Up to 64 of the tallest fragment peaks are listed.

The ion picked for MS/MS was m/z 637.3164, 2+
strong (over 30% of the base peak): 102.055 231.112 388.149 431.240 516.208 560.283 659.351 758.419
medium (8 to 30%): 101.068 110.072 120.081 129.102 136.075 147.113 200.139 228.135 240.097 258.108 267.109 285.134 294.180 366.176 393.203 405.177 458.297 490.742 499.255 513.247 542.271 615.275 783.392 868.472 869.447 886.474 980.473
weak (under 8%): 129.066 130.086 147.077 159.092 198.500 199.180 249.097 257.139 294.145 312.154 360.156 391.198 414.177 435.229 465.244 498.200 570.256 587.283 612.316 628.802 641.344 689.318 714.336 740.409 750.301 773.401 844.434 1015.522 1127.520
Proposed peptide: (pyro)-QFEQVVEHFK 0.99
Elemental formula: C60H84N14O17 | Precursor mass error: +3.4 ppm | From protein: UBC core domain-containing protein (SMACR_04345, A0A8S9A0L8) | Location: 313-322 | Protein's organism: Sordaria macrospora
Peak identities: 147.113 -> y1; 294.180 -> y2; 431.240 -> y3; 560.283 -> y4; 659.351 -> y5; 758.419 -> y6; 886.474 -> y7; 1015.522 -> y8; 388.149 -> b3; 516.208 -> b4; 615.275 -> b5; 1127.520 -> b9; 129.102 -> y1-H2O; 130.086 -> y1-NH3; 542.271 -> y4-H2O; 641.344 -> y5-H2O; 740.409 -> y6-H2O; 868.472 -> y7-H2O; 869.447 -> y7-NH3; 435.229 -> y7-NH3^2; 499.255 -> y8-H2O^2; 498.200 -> b4-H2O; 231.112 -> a2; 360.156 -> a3; 587.283 -> a5; 628.802 -> parent-NH3^2; 200.139 -> QV-CO internal; 228.135 -> QV internal; 240.097 -> EQ-H2O internal; 249.097 -> EH-H2O internal; 257.139 -> HF-CO internal; 258.108 -> EQ internal; 267.109 -> EH internal; 285.134 -> HF internal; 366.176 -> VEH internal; 405.177 -> FEQ internal; 414.177 -> EHF internal; 465.244 -> VVEH internal; 513.247 -> VEHF internal; 102.055 -> immonium E; 110.072 -> immonium H; 120.081 -> immonium F

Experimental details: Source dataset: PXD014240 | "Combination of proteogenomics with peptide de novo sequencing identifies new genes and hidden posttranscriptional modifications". The material is from Sordaria macrospora. Digestion of the proteins employed trypsin.